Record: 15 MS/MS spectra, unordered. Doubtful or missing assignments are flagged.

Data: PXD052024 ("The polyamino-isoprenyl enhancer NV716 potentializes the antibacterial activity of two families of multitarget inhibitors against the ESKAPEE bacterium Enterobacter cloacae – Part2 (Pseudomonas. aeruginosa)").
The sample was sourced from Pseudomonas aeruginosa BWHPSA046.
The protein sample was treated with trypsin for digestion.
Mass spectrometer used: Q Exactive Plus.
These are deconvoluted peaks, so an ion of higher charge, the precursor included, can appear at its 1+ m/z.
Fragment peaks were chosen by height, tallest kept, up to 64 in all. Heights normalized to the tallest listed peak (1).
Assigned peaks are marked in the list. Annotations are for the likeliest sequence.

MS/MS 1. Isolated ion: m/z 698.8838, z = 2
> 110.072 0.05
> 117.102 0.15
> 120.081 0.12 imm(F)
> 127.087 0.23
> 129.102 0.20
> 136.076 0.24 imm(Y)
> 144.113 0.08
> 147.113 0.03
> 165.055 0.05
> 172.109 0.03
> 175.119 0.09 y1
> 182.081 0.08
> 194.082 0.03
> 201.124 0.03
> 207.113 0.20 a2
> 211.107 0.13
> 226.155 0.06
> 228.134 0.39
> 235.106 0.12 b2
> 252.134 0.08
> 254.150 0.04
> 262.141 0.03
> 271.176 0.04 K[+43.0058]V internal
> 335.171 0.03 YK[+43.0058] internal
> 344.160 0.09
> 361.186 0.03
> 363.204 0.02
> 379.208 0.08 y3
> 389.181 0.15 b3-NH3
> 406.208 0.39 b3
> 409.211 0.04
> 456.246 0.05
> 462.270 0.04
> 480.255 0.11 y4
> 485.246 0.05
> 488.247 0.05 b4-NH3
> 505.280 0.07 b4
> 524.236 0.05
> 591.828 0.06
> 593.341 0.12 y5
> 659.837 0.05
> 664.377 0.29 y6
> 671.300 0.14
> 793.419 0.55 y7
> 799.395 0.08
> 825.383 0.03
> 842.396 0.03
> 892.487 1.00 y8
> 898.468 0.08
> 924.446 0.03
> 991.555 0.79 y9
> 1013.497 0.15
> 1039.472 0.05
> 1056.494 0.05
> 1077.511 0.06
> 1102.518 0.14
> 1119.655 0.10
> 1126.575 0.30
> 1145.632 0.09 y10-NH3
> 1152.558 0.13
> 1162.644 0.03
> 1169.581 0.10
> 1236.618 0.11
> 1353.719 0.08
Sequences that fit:
1. AYK[+43.0058]VVEAITGFR (confidence 90%)
Taxon: Pseudomonas aeruginosa

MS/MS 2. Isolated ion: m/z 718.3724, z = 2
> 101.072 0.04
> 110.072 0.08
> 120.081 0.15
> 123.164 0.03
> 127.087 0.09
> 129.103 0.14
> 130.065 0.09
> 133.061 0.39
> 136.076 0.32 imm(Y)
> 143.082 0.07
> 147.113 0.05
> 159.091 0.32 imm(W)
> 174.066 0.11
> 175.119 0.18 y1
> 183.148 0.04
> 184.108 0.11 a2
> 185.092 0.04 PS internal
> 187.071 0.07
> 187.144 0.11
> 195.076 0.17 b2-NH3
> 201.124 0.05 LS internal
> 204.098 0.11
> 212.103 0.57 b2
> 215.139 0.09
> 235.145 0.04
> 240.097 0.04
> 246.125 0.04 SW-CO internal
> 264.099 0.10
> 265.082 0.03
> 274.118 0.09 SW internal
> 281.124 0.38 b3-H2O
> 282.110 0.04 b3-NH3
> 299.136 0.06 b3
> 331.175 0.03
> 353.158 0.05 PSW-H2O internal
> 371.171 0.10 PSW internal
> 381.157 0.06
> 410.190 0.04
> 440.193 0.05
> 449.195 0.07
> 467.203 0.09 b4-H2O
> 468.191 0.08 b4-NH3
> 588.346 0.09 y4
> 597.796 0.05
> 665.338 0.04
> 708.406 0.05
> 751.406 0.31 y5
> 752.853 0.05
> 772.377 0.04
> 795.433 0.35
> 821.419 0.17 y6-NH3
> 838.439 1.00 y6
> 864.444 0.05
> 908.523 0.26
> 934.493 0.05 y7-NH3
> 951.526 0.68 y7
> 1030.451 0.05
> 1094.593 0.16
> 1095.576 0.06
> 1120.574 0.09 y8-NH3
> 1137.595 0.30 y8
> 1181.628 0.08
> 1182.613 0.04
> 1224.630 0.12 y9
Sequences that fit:
1. NPSWLSYEK[+43.0058]LR (confidence 90%)

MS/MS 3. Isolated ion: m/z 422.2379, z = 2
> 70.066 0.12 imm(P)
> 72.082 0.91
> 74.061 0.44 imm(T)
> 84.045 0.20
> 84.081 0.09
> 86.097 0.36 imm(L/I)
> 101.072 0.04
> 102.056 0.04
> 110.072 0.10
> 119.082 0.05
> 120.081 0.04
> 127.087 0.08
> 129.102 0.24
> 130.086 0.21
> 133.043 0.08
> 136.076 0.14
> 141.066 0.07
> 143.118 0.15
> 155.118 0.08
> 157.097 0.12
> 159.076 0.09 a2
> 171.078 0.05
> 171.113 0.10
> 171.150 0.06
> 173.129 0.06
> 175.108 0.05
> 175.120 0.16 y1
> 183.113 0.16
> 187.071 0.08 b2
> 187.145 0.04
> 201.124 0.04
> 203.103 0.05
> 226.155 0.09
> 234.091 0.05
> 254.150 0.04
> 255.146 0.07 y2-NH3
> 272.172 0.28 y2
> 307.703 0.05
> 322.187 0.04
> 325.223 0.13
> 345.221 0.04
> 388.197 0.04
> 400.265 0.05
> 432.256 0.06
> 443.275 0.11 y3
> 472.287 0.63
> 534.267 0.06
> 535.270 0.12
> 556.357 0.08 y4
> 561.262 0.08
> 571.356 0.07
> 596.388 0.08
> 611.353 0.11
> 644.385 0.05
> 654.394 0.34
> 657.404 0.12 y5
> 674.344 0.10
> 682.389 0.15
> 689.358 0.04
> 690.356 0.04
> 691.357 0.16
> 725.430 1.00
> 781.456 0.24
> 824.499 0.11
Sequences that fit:
1. ADTLK[+43.0058]PR (confidence 75%)
2. none of these (confidence 25%)

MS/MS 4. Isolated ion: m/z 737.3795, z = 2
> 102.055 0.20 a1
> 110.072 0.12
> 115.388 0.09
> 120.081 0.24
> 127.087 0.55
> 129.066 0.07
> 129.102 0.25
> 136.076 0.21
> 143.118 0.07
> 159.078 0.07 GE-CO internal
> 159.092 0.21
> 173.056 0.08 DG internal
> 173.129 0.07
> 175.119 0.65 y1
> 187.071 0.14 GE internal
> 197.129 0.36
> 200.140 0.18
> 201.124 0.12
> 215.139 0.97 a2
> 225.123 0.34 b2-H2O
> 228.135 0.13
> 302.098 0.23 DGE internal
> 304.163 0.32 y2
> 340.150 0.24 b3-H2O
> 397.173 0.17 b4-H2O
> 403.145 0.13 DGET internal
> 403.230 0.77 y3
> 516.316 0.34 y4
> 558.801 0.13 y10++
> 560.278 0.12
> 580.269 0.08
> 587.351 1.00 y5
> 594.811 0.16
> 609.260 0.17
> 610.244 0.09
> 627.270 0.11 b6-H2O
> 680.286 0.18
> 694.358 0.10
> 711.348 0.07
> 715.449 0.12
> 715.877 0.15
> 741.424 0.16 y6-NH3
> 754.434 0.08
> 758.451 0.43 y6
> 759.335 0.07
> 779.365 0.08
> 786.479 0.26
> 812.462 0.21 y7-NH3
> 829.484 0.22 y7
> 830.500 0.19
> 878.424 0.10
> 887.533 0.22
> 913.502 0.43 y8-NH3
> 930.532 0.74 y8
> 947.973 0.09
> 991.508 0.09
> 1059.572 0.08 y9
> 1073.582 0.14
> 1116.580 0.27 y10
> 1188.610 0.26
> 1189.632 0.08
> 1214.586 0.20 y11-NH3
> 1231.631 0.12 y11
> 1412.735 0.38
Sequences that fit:
1. ELDGETAK[+43.0058]AIVER (confidence 90%)
Taxon: Pseudomonas aeruginosa

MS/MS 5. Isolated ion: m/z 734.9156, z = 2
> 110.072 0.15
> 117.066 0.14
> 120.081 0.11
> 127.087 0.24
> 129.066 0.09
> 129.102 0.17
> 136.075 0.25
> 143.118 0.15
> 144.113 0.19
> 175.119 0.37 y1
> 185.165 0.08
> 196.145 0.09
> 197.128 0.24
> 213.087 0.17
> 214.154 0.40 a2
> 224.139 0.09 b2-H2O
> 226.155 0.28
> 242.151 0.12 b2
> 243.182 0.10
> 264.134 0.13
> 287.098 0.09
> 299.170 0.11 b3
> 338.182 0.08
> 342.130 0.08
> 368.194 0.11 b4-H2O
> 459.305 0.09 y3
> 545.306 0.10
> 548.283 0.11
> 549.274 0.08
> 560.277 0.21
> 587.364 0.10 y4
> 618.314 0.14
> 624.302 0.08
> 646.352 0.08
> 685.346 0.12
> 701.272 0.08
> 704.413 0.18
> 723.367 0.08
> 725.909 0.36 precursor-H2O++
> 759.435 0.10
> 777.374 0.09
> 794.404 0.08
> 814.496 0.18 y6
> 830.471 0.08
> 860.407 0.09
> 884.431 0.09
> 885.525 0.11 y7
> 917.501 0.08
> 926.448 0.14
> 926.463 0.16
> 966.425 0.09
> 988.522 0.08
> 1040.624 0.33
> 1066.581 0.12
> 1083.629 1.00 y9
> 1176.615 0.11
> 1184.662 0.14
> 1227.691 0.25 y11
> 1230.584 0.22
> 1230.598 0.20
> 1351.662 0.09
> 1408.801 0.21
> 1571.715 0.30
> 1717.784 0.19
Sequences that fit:
1. QLGSPTANIQLK[+43.0058]R (confidence 90%)

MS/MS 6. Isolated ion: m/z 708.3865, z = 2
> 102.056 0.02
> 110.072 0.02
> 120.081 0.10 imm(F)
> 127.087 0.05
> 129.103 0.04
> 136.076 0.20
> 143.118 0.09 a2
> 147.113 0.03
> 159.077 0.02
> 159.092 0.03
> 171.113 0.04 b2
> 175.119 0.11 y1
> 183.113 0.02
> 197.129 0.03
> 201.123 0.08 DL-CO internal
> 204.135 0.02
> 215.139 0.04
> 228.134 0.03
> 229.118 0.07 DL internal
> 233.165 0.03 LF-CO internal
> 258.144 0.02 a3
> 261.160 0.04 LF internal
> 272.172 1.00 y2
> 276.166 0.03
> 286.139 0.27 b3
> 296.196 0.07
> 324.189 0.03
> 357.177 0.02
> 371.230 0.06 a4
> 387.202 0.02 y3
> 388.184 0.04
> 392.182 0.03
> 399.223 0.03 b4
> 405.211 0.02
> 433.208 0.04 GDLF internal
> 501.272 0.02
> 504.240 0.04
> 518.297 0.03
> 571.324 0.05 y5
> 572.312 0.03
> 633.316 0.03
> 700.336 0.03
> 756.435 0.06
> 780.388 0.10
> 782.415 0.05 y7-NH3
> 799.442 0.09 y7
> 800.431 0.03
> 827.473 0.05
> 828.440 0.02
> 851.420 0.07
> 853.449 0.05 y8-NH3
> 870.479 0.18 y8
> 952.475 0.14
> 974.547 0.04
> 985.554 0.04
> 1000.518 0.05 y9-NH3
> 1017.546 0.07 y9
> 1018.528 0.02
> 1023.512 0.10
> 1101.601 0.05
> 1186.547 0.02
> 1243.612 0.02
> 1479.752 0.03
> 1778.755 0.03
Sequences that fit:
1. LGDLFAGK[+43.0058]LADPR (confidence 90%)
Taxon: Pseudomonas aeruginosa

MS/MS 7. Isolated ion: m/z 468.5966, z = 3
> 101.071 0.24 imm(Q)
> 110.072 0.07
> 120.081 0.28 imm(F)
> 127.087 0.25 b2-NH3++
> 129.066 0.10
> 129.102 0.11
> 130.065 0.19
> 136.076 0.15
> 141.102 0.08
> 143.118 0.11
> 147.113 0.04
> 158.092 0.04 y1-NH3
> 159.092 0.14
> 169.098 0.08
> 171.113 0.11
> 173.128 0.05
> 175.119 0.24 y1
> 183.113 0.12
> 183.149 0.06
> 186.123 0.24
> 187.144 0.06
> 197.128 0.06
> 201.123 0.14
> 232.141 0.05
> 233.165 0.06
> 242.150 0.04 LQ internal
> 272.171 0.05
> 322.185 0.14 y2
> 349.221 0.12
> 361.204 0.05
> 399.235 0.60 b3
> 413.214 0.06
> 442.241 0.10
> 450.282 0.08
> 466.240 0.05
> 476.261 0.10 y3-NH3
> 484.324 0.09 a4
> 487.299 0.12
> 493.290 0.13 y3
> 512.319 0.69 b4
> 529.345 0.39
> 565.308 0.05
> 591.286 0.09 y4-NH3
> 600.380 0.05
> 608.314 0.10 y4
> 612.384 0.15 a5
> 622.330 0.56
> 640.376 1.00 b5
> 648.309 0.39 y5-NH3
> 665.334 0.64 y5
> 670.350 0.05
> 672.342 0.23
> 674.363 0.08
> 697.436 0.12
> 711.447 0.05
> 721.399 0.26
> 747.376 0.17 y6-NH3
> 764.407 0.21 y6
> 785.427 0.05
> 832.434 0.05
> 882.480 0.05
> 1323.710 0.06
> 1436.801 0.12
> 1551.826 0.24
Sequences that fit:
1. RIELQVGDK[+43.0058]FR (confidence 90%)
Taxon: Pseudomonas aeruginosa

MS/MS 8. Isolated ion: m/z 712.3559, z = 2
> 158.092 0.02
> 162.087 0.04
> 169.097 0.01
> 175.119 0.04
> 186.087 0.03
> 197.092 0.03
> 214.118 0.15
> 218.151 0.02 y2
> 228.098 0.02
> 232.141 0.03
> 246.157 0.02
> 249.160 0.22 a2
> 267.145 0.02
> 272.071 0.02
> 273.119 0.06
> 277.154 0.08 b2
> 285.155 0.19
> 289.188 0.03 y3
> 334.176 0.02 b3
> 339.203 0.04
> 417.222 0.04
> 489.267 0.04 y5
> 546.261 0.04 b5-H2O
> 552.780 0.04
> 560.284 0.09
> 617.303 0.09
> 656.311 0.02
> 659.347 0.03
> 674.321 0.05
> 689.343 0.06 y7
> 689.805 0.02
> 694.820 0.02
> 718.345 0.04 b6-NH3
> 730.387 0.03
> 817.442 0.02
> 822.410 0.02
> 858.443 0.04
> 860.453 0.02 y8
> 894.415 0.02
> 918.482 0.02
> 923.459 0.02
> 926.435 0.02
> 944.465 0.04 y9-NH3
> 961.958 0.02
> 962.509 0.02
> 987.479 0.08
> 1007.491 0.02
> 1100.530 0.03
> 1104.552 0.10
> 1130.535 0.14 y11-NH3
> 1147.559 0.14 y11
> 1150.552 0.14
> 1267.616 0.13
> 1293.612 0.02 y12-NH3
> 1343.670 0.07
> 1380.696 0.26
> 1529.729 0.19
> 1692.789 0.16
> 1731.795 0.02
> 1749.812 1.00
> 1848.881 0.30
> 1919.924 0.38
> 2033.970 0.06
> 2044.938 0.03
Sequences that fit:
1. IYGETK[+43.0058]EAAEAAK (confidence 90%)
Taxon: Pseudomonas aeruginosa

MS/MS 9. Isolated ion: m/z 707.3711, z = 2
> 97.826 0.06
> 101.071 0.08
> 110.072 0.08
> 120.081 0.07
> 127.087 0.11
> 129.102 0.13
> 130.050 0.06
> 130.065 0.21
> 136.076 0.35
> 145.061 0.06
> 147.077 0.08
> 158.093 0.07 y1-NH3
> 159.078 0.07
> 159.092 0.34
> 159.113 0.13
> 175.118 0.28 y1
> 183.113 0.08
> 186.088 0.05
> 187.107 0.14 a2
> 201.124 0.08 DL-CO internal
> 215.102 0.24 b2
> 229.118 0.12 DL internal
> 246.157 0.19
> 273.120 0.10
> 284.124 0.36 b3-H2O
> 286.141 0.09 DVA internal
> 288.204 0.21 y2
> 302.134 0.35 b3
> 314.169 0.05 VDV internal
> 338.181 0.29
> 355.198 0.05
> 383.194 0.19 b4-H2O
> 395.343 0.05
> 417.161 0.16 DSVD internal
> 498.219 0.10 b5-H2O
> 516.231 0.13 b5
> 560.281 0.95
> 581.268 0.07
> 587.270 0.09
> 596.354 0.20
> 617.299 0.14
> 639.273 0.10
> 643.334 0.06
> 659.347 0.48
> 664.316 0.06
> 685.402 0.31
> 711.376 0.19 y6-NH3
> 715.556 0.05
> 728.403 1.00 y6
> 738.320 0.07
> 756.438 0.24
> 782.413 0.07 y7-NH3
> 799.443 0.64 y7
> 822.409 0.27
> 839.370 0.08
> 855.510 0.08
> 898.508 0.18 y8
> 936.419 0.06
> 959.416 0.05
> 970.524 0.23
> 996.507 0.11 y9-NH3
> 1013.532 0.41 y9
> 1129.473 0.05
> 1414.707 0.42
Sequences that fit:
1. VDSVDVAPGK[+43.0058]DLR (confidence 90%)

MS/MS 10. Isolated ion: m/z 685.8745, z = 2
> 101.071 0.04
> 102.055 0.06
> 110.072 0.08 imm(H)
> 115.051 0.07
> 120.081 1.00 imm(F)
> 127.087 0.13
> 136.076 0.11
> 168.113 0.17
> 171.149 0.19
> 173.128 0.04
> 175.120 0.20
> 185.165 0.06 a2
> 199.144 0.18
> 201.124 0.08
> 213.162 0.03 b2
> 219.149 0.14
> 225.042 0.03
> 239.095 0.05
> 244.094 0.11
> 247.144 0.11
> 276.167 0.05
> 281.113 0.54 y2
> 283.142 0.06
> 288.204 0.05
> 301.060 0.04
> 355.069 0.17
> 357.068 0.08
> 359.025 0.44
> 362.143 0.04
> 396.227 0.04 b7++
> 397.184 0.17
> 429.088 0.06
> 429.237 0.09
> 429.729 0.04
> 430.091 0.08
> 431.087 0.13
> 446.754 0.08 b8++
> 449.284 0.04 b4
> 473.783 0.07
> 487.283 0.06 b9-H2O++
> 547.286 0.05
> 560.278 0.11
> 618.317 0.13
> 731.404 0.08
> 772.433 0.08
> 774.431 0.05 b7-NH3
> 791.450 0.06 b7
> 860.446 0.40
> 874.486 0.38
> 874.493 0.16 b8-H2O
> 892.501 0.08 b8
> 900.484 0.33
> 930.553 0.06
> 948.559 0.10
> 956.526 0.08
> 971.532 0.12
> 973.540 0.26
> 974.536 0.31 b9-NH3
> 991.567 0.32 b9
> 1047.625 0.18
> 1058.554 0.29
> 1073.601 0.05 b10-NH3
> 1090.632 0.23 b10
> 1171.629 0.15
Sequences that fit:
1. VLVHGNK[+43.0058]TVVFD (confidence 90%)
Taxon: Pseudomonas aeruginosa

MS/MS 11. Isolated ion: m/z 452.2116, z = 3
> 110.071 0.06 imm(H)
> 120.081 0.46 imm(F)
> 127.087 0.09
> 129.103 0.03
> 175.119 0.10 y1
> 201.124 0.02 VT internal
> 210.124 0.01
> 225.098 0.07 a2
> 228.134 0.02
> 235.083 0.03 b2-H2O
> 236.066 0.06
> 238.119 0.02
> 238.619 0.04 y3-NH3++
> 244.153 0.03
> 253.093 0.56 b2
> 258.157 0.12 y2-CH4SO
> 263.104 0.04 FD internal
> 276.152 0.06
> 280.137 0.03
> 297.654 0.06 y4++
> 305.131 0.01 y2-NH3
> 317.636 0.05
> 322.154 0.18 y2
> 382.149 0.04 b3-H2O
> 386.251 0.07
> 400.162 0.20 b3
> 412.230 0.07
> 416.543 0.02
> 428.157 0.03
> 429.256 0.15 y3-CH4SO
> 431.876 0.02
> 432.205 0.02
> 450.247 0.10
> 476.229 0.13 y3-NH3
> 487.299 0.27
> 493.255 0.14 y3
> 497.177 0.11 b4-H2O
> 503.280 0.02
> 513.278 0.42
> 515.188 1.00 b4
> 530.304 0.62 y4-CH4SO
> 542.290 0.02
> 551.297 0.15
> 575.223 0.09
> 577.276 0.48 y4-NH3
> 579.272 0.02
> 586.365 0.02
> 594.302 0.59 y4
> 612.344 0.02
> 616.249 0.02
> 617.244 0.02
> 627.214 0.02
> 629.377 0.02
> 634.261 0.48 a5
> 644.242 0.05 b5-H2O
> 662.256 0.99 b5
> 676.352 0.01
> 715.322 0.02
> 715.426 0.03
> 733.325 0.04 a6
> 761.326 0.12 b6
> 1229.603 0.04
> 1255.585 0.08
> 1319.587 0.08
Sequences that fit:
1. DHFDFVTK[+43.0058]M[+15.9949]R (confidence 90%)
Taxon: Pseudomonas aeruginosa

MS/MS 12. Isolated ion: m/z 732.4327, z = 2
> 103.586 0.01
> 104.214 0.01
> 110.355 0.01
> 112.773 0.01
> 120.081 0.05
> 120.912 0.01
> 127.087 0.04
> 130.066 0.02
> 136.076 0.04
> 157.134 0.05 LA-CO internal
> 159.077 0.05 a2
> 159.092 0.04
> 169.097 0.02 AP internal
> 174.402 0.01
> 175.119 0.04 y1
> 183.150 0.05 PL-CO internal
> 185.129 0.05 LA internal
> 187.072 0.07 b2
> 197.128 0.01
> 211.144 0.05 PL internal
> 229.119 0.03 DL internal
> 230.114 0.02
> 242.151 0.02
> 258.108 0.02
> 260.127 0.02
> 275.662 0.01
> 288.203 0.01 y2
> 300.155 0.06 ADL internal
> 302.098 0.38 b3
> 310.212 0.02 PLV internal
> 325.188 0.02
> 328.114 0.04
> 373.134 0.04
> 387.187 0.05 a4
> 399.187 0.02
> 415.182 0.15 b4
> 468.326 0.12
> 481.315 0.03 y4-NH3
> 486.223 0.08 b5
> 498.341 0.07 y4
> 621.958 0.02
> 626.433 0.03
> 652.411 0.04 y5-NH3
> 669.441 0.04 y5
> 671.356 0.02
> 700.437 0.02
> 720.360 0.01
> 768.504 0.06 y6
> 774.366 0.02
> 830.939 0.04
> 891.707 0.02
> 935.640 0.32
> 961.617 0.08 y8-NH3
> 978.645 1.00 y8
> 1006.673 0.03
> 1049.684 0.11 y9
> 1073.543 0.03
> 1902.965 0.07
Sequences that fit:
1. DADLAPLVK[+43.0058]PLLR (confidence 90%)
Taxon: Pseudomonas aeruginosa

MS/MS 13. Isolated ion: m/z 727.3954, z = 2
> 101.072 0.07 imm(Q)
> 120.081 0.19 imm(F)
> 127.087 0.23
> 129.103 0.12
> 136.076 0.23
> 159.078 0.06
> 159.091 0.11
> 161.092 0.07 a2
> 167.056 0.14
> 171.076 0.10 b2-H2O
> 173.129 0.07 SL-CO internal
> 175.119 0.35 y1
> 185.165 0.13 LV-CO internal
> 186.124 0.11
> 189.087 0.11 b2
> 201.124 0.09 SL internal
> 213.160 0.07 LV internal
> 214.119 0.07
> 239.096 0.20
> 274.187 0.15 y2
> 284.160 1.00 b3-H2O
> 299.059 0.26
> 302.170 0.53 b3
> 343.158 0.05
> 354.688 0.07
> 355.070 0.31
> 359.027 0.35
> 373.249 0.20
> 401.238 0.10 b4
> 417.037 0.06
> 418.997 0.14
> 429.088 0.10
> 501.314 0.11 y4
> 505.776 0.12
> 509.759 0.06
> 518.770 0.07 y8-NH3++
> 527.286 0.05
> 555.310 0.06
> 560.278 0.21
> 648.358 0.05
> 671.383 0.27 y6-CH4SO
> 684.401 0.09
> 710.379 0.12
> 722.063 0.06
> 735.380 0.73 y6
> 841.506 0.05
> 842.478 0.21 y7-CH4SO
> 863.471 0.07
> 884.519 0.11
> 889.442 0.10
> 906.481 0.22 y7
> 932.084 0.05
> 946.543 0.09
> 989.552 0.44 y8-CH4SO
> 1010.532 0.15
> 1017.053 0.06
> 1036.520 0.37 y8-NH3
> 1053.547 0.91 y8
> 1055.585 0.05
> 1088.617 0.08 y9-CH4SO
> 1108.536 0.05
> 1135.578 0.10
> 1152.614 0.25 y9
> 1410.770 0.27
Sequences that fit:
1. TSLVFK[+43.0058]SM[+15.9949]QVVR (confidence 90%)

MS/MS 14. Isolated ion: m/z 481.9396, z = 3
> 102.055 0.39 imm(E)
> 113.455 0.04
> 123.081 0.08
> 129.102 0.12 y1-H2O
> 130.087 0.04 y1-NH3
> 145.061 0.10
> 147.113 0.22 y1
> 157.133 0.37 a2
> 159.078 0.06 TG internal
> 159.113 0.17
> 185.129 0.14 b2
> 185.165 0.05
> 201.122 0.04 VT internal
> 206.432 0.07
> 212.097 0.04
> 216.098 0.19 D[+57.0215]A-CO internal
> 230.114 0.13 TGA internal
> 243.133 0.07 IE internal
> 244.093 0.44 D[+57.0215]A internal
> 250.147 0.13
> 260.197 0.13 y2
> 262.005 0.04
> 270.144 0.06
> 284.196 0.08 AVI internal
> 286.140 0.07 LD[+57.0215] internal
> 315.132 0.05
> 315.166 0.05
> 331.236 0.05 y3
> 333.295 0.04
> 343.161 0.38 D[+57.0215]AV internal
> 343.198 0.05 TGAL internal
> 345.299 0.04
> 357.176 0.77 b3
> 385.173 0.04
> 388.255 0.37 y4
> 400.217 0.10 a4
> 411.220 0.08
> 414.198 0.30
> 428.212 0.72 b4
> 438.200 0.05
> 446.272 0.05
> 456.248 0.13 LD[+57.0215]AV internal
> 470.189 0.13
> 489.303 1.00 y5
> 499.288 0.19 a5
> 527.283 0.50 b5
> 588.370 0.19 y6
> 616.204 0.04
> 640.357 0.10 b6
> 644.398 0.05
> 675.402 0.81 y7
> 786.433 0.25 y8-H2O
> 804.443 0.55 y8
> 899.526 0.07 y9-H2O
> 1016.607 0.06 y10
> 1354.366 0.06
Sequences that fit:
1. ALD[+57.0215]AVIESVTGALK (confidence 75%)
2. [+57.0215]-ALDAVIESVTGALK (confidence 15%)
Taxon: Pseudomonas aeruginosa

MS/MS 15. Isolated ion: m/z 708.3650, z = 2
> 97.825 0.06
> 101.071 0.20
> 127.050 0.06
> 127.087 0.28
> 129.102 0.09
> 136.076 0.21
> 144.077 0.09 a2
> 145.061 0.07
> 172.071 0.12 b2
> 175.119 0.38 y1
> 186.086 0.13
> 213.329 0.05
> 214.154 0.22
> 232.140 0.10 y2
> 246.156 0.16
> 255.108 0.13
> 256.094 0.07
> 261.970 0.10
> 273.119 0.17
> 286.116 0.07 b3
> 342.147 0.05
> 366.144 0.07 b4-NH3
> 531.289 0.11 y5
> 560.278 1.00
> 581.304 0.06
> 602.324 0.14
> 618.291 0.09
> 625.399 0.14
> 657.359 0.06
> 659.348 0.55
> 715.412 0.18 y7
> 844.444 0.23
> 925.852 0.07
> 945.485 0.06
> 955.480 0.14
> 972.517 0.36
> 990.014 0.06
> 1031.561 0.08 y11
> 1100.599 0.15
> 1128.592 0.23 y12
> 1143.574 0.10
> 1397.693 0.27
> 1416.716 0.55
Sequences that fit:
1. NGNPSGATALALDGR with an M+2 precursor (confidence 90%)
Taxon: Pseudomonas aeruginosa